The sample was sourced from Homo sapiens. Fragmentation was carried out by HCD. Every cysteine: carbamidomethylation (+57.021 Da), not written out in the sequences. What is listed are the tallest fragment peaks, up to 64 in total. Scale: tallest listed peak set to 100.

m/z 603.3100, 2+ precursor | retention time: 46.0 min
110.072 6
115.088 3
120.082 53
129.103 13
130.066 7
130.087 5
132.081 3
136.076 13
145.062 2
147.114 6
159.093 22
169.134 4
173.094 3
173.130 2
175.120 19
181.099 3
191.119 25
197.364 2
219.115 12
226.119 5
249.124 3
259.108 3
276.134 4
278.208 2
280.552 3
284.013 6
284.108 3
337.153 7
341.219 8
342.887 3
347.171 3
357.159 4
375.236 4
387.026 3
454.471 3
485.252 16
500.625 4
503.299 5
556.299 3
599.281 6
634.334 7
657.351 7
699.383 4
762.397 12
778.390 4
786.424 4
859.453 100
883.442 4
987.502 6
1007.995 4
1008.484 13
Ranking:
* AFQPQMQSLR: fairly high, 90%
Formula: C52H84N16O15S | Precursor error: +2.6 ppm | Backbone bonds with an ion: 7 of 9 | From protein: Beta-crystallin B1 (CRYBB1, P53674) | Position in protein: 221-230 | Measured neutral mass: 1204.605 Da | Residues the ladder does not order: A1-F2, S8-L9
Fragment ions: y7 859.453 | imm. F 120.082 | a2 191.119 | y1 175.120 | y8-H2O 2+ 485.252 | y6 762.397 | b2 219.115 | y5 634.334 | y8 987.502 | y4 503.299 | internal QP 226.119 | internal FQ 276.134 | y3 375.236 | internal PQM 357.159 | b3 347.171